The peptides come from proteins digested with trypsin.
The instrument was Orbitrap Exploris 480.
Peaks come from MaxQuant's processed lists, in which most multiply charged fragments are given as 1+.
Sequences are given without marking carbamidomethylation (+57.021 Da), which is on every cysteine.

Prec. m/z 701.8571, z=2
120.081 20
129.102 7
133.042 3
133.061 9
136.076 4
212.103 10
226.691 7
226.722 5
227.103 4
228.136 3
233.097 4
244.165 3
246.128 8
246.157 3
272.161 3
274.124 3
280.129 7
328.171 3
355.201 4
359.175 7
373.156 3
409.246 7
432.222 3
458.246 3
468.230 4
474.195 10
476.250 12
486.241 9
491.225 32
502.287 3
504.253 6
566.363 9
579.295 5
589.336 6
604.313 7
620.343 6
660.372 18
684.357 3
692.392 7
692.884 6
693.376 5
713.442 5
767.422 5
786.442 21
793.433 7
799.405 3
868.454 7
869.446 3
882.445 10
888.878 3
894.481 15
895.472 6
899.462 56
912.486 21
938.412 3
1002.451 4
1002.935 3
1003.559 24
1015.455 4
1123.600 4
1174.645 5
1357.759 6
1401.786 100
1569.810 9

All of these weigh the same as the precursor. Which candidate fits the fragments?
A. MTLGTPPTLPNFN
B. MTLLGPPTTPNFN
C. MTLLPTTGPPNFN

A. Matched ions (b and y): 10 for A, 6 for B and 6 for C.

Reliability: almost certain
Peak labels:
ion	m/z
Imm-F	120.08
y1	133.06
b2	233.10
internal TLG	272.16
y2	280.13
b3-18	328.17
internal PNF	359.18
internal PPTL	409.25
y4-17	474.20
b5-18	486.24
y4	491.23
b5	504.25
y5	604.31
internal PPTLPN	620.34
b8	799.41
y8-17	882.45
b9-18	894.48
y8	899.46
b9	912.49
b11	1123.60